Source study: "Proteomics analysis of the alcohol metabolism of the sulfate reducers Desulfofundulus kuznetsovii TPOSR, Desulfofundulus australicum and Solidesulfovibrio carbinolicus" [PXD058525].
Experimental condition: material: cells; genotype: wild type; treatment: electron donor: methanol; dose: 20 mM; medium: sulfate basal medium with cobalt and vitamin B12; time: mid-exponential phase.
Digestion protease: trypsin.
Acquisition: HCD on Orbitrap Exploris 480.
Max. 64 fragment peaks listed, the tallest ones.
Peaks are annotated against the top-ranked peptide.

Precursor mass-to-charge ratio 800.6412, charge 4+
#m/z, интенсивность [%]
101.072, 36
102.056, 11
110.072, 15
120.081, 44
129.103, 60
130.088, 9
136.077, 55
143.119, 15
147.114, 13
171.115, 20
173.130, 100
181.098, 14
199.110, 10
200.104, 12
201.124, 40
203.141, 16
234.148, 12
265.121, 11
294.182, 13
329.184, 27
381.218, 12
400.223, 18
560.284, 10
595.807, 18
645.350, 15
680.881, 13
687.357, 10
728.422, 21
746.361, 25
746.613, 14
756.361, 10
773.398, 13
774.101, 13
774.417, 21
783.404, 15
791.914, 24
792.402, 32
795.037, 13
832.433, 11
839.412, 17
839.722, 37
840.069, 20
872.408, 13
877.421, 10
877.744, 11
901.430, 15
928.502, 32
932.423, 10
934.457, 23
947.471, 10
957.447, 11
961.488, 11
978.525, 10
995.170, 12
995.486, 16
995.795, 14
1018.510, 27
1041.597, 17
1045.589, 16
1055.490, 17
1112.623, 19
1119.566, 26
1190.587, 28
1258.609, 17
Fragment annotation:
147.114  y(1) +K
234.148  y(2) +S
381.218  y(3) +F
832.433  y(7)
961.488  y(8) +E
1018.510  y(9) +G
1119.566  y(10) +T
560.284  y(10)(2+)
1190.587  y(11) +A
595.807  y(11)(2+)
1258.609  y(21)(2+)
839.412  y(21)(3+)
877.421  y(22)(3+) +N
201.124  b(2) +SL
329.184  b(3) +Q
400.223  b(4) +A
129.103  y(1)-H2O
130.088  y(1)-NH3
173.130  a(2)
101.072  Q immonium
102.056  E immonium
110.072  H immonium
120.081  F immonium
136.077  Y immonium
Assignment: SLQAVANPENHEFYYFVATGEGEHKFSK, probability 0.90
Chemical formula: C146H207N37O45
Theoretical neutral mass: 3198.5047 Da
Precursor mass error: +9.7 ppm
Precursor neutral mass: 3198.536 Da